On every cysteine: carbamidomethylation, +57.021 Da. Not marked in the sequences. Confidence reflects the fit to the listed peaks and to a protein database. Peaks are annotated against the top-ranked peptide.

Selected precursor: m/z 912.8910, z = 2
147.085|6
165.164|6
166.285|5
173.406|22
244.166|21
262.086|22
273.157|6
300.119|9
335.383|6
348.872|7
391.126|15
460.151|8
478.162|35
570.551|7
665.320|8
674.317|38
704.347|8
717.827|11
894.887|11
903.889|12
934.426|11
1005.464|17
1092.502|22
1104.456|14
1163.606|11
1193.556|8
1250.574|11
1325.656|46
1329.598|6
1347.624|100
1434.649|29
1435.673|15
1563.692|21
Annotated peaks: y2+ (244.17), b2+ (262.09), b3+ (391.13), b4-H2O+ (460.15), b4+ (478.16), y14-H2O++ (665.32), y14++ (674.32), y7+ (704.35), y15++ (717.83), prec-H2O++ (903.89), y9+ (934.43), y10+ (1005.46), y11+ (1092.50), y12+ (1193.56), y13+ (1250.57), y14-H2O+ (1329.60), y14+ (1347.62), y15+ (1434.65), y16+ (1563.69)
Proposed peptide: TCESPGTSATECGSGVPK (0.99)
Mods: only the fixed ones
Elemental formula: C71H117N21O31S2
Theoretical neutral mass: 1823.7666 Da
Matched intensity: 70%
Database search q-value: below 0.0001
Species: Ferrimicrobium acidiphilum
Neutral mass: 1823.767 Da

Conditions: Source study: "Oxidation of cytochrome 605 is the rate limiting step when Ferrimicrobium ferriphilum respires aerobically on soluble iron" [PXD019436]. Taxon: Ferrimicrobium acidiphilum DSM 19497. Recorded for this sample: strain: DSM 19497; material: cells. Proteins were proteolysed with trypsin. Mass spectrometer: Orbitrap Fusion. Fragmentation method: HCD.